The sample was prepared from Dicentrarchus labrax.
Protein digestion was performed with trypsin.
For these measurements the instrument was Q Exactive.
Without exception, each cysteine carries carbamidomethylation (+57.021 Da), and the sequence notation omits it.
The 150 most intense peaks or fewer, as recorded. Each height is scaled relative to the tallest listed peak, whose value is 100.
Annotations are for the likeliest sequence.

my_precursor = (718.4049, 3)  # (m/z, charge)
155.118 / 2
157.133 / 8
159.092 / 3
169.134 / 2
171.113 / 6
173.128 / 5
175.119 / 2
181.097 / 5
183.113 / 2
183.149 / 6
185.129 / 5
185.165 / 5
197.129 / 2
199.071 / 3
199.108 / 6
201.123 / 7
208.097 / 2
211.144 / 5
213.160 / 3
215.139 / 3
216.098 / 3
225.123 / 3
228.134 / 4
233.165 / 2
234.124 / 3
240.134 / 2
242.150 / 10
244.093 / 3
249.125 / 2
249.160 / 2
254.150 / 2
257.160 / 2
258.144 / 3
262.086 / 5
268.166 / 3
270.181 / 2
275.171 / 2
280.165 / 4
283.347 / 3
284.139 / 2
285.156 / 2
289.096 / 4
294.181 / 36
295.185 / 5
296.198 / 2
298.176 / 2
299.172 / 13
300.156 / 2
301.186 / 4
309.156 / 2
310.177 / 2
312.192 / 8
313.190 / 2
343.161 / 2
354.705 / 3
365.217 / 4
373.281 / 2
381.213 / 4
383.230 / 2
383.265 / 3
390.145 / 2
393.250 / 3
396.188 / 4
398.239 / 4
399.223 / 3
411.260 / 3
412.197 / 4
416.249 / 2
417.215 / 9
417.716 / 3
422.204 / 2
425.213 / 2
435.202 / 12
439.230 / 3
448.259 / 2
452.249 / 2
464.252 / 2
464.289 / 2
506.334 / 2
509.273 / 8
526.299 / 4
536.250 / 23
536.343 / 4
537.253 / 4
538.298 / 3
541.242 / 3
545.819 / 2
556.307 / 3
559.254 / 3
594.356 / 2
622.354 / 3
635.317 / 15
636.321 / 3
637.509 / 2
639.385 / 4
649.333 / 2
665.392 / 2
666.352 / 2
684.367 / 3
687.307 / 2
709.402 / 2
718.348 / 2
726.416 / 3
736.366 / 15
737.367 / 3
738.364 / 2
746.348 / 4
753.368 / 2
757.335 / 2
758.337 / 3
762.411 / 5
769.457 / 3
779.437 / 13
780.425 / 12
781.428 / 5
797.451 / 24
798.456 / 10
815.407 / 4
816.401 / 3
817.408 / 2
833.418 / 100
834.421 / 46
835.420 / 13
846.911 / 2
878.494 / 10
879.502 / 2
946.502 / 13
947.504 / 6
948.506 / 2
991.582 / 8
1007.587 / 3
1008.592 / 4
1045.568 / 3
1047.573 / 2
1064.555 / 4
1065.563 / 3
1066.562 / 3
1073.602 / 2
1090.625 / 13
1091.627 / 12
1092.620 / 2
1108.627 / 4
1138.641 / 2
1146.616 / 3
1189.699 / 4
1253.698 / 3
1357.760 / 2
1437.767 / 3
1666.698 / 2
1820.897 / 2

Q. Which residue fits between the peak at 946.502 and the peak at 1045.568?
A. Difference 99.066, in line with valine (V) (residue mass 99.068).

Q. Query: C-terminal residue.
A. Lysine (K).

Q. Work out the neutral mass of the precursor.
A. Mass (neutral) 2152.193 Da, computed as (m/z − 1.00728) × 3.

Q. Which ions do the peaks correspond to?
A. y2 275.171; y3 435.202; y4 536.250; y5 635.317; y6 736.366; y7 833.418; y7^2 417.215; y8 946.502; y9 1045.568; y10 1146.616; b2 242.150; b3 299.172; b5 526.299; b6 639.385; b7 726.416; b8 797.451; b10 1007.587; b11 1108.627; y2-H2O 257.160; y2-NH3 258.144; y5-H2O^2 309.156; y7-H2O 815.407; b2-NH3 225.123; b5-NH3 509.273; b6-NH3 622.354; b8-H2O 779.437; b8-NH3 780.425; b11-H2O 1090.625; b12-H2O 1189.699; a8 769.457; int GL 171.113; int LS-CO 173.128; int PT-H2O 181.097; int LS-H2O 183.113; int PL-CO 183.149; int LT-H2O 197.129; int PT 199.108; int LS 201.123; int PL 211.144; int LT 215.139; int LN 228.134; int TC 262.086; int PTV-H2O 280.165; int GLN 285.156; int CQ 289.096; int PLT-H2O 294.181; int PTV 298.176; int PLT 312.192; int APLT 383.230; int TCQ 390.145; int GLNL 398.239; int PTVT 399.223; int PLTV 411.260; int PTVTC 559.254; int PLT-H2O 13C 295.185; y7^2 13C 417.716; y4 13C 537.253; y5 13C 636.321; y6 13C 737.367; y6 13C2 738.364; b8 13C 798.456; y7 13C 834.421; y7 13C2 835.420; y8 13C 947.504; y8 13C2 948.506; b11-H2O 13C 1091.627

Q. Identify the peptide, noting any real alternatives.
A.
#1 LQGLNLSAPLTVLPTVTCQK (99%)
Likely co-fragmented peptide: IVGGDDAEVASAPWQVMLYK (3+), giving b2 213.160; b3 270.181; y2 310.177; b8 757.335; y6 781.428; y8 1064.555